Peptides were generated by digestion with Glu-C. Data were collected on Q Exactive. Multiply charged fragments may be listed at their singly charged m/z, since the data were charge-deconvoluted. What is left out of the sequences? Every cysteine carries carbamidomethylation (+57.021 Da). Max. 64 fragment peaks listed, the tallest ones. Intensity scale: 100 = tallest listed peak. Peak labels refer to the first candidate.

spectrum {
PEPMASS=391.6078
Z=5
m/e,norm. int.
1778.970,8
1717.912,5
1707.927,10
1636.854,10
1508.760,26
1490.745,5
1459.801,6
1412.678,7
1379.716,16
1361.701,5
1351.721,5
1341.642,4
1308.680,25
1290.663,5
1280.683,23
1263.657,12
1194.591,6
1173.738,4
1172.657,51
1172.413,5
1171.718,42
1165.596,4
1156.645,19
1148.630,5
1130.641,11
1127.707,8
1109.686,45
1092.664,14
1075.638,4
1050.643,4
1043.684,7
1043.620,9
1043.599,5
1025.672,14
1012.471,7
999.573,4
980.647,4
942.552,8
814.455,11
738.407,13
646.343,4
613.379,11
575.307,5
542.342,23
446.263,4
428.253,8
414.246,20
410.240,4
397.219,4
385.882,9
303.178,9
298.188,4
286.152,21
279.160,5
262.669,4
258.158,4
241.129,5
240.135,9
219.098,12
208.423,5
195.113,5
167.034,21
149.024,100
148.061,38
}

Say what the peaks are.
y1 +E = 148.061 | y2 +A = 219.098 | y4 +KV = 446.263 | y5 +E = 575.307 | y6 +A = 646.343 | y9 +NDH = 1012.471 | y13 = 1341.642 | y14 +A = 1412.678 | b2 +RE = 286.152 | b3 +K = 414.246 | b4 +K = 542.342 | b5 +A = 613.379 | b8 +GSG = 814.455 | b9 +K = 942.552 | b12 +NDH = 1308.680 | b13 +A = 1379.716 | b14 +E = 1508.760 | b15 +K = 1636.854 | y4-H2O = 428.253 | b3-NH3 = 397.219 | b4-H2O^2 = 262.669 | b5-H2O^2 = 298.188 | b12-H2O = 1290.663 | b13-H2O = 1361.701 | b14-H2O = 1490.745 | b16-H2O = 1717.912 | a2 = 258.158 | a12 = 1280.683 | a13 = 1351.721

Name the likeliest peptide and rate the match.
* REKKAGSGKNDHAEKVAE | 99%

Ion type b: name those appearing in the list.
b2, b3, b4, b5, b8, b9, b12, b13, b14 and b15.